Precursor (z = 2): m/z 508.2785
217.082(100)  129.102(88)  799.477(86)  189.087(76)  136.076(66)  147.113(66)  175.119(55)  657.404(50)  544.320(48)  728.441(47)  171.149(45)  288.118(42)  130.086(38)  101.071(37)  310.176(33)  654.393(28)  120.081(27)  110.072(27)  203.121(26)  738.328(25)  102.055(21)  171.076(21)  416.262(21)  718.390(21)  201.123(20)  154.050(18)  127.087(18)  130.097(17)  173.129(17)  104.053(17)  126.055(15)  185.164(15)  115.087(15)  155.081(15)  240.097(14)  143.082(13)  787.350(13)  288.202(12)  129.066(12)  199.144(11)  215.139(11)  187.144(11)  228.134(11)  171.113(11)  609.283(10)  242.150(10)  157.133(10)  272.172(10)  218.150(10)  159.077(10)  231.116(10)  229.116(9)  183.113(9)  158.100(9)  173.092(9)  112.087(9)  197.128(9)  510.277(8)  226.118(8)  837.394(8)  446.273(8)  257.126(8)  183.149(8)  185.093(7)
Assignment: SEAALQQIR
Estimated confidence: 0.99
Modified residues: none; Formula: C42H74N14O15; Calculated mass: 1014.5458 Da; Mass error: -3.3 ppm; Explained intensity: 39%; Bond coverage: 7 of 8; Observed mass: 1014.542 Da; Specificity: one end was not made by the enzyme; Stretches of unproven order: S1-E2
Ions assigned: 175.119 (y1); 288.202 (y2); 416.262 (y3); 544.320 (y4); 657.404 (y5); 728.441 (y6); 799.477 (y7); 217.082 (b2); 288.118 (b3); 189.087 (a2); 101.071 (imm(Q)); 102.055 (imm(E)); 112.087 (imm(R-NH3))

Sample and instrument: Source organism: Drosophila melanogaster. Protease: trypsin. For these measurements the instrument was Q Exactive and fragmentation was done by HCD.